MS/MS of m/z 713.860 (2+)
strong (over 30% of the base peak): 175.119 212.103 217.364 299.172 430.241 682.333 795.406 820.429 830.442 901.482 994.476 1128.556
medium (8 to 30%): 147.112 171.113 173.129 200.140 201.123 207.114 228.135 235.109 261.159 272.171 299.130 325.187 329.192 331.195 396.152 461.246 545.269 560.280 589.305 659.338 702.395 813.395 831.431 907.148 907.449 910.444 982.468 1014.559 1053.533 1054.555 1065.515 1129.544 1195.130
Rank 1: AVQFADLHDTPGR 0.99
Mods: none; Cleavages seen: 9 of 12; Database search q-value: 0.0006; Organism: Homo sapiens; Observed mass: 1425.705 Da; Specificity: one end was not made by the enzyme; Stretches of unproven order: A1-V2, F4-A5, P11-G12
Identified fragments:
171.113 → b2
175.119 → y1
299.172 → b3
329.192 → y3
430.241 → y4
545.269 → y5
682.333 → y6
795.406 → y7
910.444 → y8
1128.556 → y10

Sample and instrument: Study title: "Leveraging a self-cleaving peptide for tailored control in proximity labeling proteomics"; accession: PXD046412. Origin (species): Homo sapiens. Experimental condition: material: cells; extract: streptavidin pull-down of biotinylated proteins. The sample was digested using trypsin. Spectra from Q Exactive HF. Where isotope peaks gave a fragment's charge, it was converted to its singly charged m/z.